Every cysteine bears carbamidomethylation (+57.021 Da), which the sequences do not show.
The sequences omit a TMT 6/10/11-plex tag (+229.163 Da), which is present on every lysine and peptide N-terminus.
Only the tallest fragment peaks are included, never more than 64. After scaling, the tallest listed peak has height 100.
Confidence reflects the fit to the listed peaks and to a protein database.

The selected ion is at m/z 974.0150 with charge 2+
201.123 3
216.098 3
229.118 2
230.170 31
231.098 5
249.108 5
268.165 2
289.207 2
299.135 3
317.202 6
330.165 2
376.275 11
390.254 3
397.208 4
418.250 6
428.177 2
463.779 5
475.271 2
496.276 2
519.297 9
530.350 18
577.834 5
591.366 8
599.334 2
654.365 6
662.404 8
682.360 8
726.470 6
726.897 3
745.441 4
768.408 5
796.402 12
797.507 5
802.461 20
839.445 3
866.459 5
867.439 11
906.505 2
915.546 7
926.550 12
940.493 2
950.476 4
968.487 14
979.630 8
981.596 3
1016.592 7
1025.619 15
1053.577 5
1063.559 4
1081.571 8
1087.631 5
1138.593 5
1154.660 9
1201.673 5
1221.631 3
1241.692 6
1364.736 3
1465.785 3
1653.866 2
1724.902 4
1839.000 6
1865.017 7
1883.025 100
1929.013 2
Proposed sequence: STTYNATIGM[+15.9949]ATNK
Probability: 0.99
Next best: none found
Modifications: oxidation on M10
Chemical formula: C77[13C]8H141N19[15N]2O28S
Monoisotopic mass: 1946.0185 Da
Cleavages seen: 12 of 13
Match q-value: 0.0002
Residues the ladder does not order: T12-N13
Peaks accounted for:
y1 376.275
y3 591.366
y4 662.404
y6 866.459
b1 317.202
b2 418.250
b3 519.297
b4 682.360
b5 796.402
b6 867.439
b7 968.487
b8 1081.571
b9 1138.593
y5-CH4SO 745.441
y6-CH4SO 802.461
y7-CH4SO 915.546
y8-CH4SO 1016.592
y9-CH4SO 1087.631
y10-CH4SO 1201.673
y11-CH4SO 1364.736
y12-CH4SO 1465.785
b7-H2O 950.476
b8-H2O 1063.559
b10-CH4SO 1221.631
a1 289.207
a2 390.254
a4 654.365
a5 768.408
a6 839.445
a7 940.493
a8 1053.577
intact tag 230.170

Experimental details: Species of origin: Staphylococcus aureus. Two-dimensional thermal proteome profiling (temperature and ticagrelor concentration) was used to find proteins whose stability or abundance changes when Staphylococcus aureus lysate or live cells are exposed to the antiplatelet drug ticagrelor. This was part of a study of drug combinations in Gram-positive bacteria, where ticagrelor synergised with cationic antibiotics. Sample conditions: tmt mix: ticagrelor doses and temperatures (2D thermal proteome profiling). The digest was prepared with trypsin. For these measurements the instrument was Q Exactive.